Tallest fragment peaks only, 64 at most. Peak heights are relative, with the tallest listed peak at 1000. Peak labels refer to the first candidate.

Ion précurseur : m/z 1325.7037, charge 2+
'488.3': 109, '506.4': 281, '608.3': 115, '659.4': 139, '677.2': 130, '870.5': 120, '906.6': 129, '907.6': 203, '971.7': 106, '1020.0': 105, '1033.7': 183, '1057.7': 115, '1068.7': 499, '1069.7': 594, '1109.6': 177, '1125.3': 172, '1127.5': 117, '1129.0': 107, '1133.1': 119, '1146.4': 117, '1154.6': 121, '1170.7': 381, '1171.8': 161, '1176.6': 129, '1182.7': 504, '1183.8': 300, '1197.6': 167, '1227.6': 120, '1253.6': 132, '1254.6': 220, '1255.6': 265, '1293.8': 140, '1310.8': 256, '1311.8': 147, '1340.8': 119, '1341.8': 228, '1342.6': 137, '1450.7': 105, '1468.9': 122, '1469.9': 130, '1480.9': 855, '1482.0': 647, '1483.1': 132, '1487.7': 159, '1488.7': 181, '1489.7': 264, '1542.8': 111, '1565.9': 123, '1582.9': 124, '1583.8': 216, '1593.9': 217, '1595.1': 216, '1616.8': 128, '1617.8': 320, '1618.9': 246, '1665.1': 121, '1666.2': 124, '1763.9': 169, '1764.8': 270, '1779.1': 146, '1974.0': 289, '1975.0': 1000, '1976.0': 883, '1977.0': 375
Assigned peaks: y4 (488.3) | y9 (971.7) | y10 (1068.7) | y11 (1182.7) | y12 (1310.8) | y14 (1480.9) | y15 (1593.9) | y16 (1665.1) | y17 (1779.1) | b11 (1057.7) | b12 (1170.7) | b13 (1227.6) | b14 (1340.8) | b15 (1468.9) | b16 (1582.9) | y12-NH3 (1293.8) | b15-H2O (1450.7) | b16-NH3 (1565.9) | b12+i (1171.8) | y11+i (1183.8) | y12+i (1311.8) | b15+i (1469.9) | y14+i (1482.0) | y15+i (1595.1) | y16+i (1666.2)
Top hit: VAESPSGMLNAIGLQNPGLDVVLAER (highly likely)
Theoretical neutral mass: 2649.3796 Da; Matched intensity: 40%; Backbone bonds with an ion: 10 of 25; Source protein: Dihydroorotate dehydrogenase (pyrD, U1GJR2); Protein positions: 61-86; Taxon: Cutibacterium granulosum; Measured neutral mass: 2649.393 Da; Order not shown by the fragments: V1-L9, G18-V22, L23-R26

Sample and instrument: The material is from Cutibacterium granulosum DSM 20700. The peptides result from digestion with trypsin. Recorded with CID fragmentation (instrument: Orbitrap Fusion Lumos). Fragments were measured at unit resolution, so match them within 0.5 m/z.